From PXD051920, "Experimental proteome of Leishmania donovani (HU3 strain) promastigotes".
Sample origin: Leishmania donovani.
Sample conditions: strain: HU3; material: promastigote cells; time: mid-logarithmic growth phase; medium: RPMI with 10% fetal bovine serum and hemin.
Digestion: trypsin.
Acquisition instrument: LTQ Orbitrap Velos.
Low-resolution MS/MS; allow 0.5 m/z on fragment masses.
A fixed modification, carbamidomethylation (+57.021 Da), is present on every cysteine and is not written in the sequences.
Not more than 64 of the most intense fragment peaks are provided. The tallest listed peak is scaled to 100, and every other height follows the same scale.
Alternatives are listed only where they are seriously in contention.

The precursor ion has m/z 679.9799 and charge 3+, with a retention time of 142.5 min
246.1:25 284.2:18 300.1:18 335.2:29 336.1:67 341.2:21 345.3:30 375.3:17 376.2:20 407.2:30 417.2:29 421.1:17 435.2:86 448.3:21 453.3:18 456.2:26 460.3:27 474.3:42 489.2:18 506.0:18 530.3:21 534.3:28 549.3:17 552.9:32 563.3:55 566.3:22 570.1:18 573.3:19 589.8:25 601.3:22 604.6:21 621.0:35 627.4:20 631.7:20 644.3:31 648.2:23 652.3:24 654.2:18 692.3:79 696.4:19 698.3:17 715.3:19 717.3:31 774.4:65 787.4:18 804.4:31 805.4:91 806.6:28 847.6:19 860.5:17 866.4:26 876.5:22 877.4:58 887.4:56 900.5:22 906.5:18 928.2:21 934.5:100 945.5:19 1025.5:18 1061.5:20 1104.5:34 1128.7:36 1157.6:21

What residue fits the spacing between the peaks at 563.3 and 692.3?
A difference of 129.0 is observed; it matches glutamate (E), residue mass 129.0.

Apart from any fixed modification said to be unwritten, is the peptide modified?
Negative.

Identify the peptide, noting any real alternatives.
HQYTFQEPMAIEDLCR
Reliability: near certain

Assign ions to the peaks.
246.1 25 n/a
284.2 18 n/a
300.1 18 n/a
335.2 29 y2
336.1 67 n/a
341.2 21 n/a
345.3 30 n/a
375.3 17 n/a
376.2 20 n/a
407.2 30 n/a
417.2 29 n/a
421.1 17 n/a
435.2 86 n/a
448.3 21 y3
453.3 18 n/a
456.2 26 n/a
460.3 27 n/a
474.3 42 n/a
489.2 18 n/a
506.0 18 n/a
530.3 21 b4
534.3 28 n/a
549.3 17 n/a
552.9 32 y9^2
563.3 55 y4
566.3 22 n/a
570.1 18 n/a
573.3 19 n/a
589.8 25 n/a
601.3 22 n/a
604.6 21 n/a
621.0 35 n/a
627.4 20 n/a
631.7 20 n/a
644.3 31 n/a
648.2 23 n/a
652.3 24 n/a
654.2 18 n/a
692.3 79 y5
696.4 19 n/a
698.3 17 n/a
715.3 19 n/a
717.3 31 n/a
774.4 65 n/a
787.4 18 n/a
804.4 31 n/a
805.4 91 y6 or b6
806.6 28 n/a
847.6 19 n/a
860.5 17 n/a
866.4 26 n/a
876.5 22 y7
877.4 58 n/a
887.4 56 y14^2
900.5 22 n/a
906.5 18 n/a
928.2 21 n/a
934.5 100 b7
945.5 19 n/a
1025.5 18 n/a
1061.5 20 n/a
1104.5 34 y9
1128.7 36 n/a
1157.6 21 n/a